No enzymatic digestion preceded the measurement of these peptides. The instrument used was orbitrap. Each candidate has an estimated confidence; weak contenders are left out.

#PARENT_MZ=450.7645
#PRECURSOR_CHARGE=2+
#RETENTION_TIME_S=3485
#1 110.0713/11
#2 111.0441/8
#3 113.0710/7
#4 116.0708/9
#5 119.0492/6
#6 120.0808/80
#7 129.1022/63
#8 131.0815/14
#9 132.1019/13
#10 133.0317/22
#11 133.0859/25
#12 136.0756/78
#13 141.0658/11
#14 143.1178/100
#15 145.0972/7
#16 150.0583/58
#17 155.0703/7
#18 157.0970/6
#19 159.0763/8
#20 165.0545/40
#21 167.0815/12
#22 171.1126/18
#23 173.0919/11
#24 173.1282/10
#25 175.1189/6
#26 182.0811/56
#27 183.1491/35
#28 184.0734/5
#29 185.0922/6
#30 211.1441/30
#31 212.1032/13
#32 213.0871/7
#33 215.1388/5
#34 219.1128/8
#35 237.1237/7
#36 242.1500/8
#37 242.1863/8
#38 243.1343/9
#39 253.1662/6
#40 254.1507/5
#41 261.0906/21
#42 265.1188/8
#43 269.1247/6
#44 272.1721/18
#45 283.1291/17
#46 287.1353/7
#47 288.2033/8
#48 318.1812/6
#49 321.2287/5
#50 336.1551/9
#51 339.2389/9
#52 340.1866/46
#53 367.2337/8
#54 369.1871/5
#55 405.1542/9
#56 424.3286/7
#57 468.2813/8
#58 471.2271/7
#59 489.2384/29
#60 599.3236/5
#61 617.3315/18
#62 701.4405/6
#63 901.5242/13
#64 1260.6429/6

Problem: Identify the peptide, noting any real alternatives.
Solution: GLIKPLEM
Estimated confidence: 98%

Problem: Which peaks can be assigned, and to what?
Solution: 143.1178 a2+ | 150.0583 y1+ | 340.1866 int(PLE) | 489.2384 y4+ | 261.0906 y2-H2O+ | 171.1126 b2+ | 617.3315 y5+ | 339.2389 int(IKP) | 367.2337 b7-H2O++ | 468.2813 int(KPLE) | 471.2271 y4-H2O+ | 599.3236 y5-H2O+

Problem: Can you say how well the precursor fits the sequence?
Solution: A theoretical m/z of 450.7648 puts the error at -0.6 ppm.

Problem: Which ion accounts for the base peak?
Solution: mz=143.1178; ion=a2+; description=the first 2 residues (GL), charge 1+, minus CO